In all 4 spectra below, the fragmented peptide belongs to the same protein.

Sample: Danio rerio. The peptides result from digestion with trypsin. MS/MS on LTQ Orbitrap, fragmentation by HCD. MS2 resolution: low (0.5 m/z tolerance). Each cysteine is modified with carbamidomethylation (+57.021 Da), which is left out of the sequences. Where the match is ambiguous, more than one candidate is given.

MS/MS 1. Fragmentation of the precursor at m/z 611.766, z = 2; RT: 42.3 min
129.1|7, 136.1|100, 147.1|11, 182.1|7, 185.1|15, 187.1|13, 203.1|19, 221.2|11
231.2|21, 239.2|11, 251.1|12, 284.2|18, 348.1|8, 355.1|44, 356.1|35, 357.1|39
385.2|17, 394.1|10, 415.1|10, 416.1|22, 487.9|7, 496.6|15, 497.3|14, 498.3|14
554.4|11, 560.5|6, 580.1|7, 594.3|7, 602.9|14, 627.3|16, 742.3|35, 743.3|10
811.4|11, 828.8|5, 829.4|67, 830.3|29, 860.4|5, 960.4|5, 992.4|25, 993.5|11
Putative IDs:
  DDYSDEITHK (99%)
Labelled peaks: {"y1-H2O": 129.1, "immonium Y": 136.1, "y1": 147.1, "a2": 203.1, "b2": 231.2, "y2": 284.2, "y3": 385.2, "b3": 394.1, "y7++": 415.1, "y8-H2O++": 487.9, "y4": 498.3, "y9++": 554.4, "precursor-H2O++": 602.9, "y5": 627.3, "y6": 742.3, "y6 13C": 743.3, "y7-H2O": 811.4, "y7": 829.4, "y7 13C": 830.3, "y8": 992.4, "y8 13C": 993.5}

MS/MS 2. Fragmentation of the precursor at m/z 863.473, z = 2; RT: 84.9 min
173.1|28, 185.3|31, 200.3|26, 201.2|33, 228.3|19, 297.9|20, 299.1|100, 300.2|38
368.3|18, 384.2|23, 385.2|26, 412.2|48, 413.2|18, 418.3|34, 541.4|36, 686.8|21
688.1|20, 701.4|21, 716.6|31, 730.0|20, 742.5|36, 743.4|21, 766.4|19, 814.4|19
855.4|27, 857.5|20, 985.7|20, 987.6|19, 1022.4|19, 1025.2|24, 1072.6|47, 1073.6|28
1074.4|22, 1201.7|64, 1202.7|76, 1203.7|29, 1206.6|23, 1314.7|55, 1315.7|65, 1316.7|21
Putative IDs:
  IANILESENPNLSIAK (99%)
Labelled peaks: {"b2": 185.3, "b3": 299.1, "a4": 384.2, "b4": 412.2, "b4 13C": 413.2, "y4": 418.3, "y7": 742.5, "y7 13C": 743.4, "y9": 985.7, "y10": 1072.6, "y10 13C": 1073.6, "y11": 1201.7, "y12": 1314.7}

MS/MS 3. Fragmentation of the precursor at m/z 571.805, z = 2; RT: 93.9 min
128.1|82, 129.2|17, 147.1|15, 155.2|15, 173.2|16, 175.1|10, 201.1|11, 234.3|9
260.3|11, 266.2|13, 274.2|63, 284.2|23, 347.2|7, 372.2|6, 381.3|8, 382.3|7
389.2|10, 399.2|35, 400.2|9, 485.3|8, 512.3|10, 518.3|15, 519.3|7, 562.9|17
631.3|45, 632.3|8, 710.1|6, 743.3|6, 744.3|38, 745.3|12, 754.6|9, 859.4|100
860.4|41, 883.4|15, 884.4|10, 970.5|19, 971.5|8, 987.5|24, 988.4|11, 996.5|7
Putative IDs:
  [+42.0106]-IQDIIEDVR (85%)
Labelled peaks: {"a1": 128.1, "y1": 175.1, "b2-H2O": 266.2, "y2": 274.2, "b2": 284.2, "y3-NH3": 372.2, "b3-H2O": 381.3, "y3": 389.2, "b3": 399.2, "b3 13C": 400.2, "y8-H2O++": 485.3, "b4": 512.3, "y4": 518.3, "y4 13C": 519.3, "precursor-H2O++": 562.9, "y5": 631.3, "y5 13C": 632.3, "y6": 744.3, "y6 13C": 745.3, "y7": 859.4, "y7 13C": 860.4, "y8-NH3": 970.5, "y8-NH3 13C": 971.5, "y8": 987.5, "y8 13C": 988.4}

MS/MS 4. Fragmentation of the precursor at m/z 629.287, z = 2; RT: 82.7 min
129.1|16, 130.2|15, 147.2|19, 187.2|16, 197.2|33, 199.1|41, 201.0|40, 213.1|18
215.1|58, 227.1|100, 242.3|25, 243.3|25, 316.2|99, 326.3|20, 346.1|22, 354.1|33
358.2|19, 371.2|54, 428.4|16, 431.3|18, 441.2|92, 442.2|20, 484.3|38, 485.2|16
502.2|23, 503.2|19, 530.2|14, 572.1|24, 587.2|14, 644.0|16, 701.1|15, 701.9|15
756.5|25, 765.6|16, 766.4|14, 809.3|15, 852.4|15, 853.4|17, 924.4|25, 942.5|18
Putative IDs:
  QIEMPEVDPEA (99%)
Labelled peaks: {"b2": 242.3, "y3": 316.2, "b3-NH3": 354.1, "b3": 371.2, "y4": 431.3, "b4-H2O": 484.3, "b4": 502.2, "y5": 530.2, "y7": 756.5, "b7-H2O": 809.3, "b8-H2O": 924.4, "b8": 942.5}

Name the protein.
Apolipoprotein B-100 (apoba, A0A8N7T7N7).